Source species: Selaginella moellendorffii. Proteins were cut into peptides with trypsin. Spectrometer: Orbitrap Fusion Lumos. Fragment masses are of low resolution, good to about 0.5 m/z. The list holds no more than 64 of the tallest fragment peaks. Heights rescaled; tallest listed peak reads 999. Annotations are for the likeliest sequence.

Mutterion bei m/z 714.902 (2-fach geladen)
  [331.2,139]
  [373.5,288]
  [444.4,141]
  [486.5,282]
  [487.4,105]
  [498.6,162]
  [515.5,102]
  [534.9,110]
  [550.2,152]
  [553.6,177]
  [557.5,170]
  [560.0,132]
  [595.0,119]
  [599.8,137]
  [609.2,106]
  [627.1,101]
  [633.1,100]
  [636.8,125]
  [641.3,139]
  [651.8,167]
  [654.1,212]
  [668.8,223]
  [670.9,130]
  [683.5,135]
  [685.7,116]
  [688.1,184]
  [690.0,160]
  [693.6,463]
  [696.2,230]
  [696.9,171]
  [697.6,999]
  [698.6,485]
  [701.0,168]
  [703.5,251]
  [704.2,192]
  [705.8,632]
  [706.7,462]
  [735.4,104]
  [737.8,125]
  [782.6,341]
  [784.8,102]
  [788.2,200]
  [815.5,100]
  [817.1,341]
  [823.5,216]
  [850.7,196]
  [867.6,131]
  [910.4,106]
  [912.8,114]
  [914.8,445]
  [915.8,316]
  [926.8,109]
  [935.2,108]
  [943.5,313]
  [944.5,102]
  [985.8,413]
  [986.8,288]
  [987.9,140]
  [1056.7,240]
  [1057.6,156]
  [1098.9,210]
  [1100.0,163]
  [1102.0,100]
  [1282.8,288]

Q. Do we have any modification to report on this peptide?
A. No.

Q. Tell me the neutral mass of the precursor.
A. The neutral mass is 1427.789 Da, from (m/z − 1.00728) × 2.

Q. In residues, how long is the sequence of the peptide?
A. Length: 13 residues.

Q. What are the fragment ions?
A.
331.2,b3
373.5,y3
444.4,b4
486.5,y4
515.5,b5
550.2,y10²⁺
557.5,y5
705.8,prec-H2O²⁺
914.8,y8
915.8,y8 M+1
943.5,b9
944.5,b9 M+1
985.8,y9
986.8,y9 M+1
1056.7,b10
1057.6,b10 M+1
1098.9,y10
1100.0,y10 M+1
1282.8,b12

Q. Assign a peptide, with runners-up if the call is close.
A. DSQLADEIAILLK
Match probability: 99%

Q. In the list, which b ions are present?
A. b3, b4, b5, b9, b10 and b12.

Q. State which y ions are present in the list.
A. y3, y4, y5, y8, y9 and y10.

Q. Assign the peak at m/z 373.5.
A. You are looking at y3 at m/z 373.5, which corresponds to the last 3 residues (LLK), charge 1+.

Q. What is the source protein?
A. RING-type E3 ubiquitin transferase (PUB2-2, D8TA67), residues 149 to 161 (not unique: other genes encoding it, 1).